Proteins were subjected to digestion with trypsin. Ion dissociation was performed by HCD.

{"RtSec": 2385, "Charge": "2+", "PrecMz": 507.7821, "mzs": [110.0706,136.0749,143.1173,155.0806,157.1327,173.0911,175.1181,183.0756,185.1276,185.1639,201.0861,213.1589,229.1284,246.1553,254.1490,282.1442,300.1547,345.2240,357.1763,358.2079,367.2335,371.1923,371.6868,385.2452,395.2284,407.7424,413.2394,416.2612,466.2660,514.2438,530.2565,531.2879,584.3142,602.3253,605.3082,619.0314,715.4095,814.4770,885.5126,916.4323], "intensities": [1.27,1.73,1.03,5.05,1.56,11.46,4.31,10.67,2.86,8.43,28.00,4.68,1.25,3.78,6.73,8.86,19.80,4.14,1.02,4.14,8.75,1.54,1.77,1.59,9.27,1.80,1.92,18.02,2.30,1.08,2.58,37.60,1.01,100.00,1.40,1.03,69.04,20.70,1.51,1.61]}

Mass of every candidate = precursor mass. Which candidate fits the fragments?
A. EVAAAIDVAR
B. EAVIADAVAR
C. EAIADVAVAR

B (EAVIADAVAR).

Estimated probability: 99%
Ion assignments: 157.1327 internal IA-CO; 173.0911 a2; 175.1181 y1; 183.0756 b2-H2O; 185.1276 internal IA; 185.1639 internal VI-CO; 201.0861 b2; 213.1589 internal VI; 229.1284 y2-NH3; 246.1553 y2; 282.1442 b3-H2O; 300.1547 b3; 345.2240 y3; 357.1763 internal ADAV; 358.2079 y7++; 371.1923 internal IADA; 385.2452 a4; 395.2284 b4-H2O; 407.7424 y8++; 413.2394 b4; 416.2612 y4; 466.2660 b5-H2O; 531.2879 y5; 584.3142 y6-H2O; 602.3253 y6; 715.4095 y7; 814.4770 y8; 885.5126 y9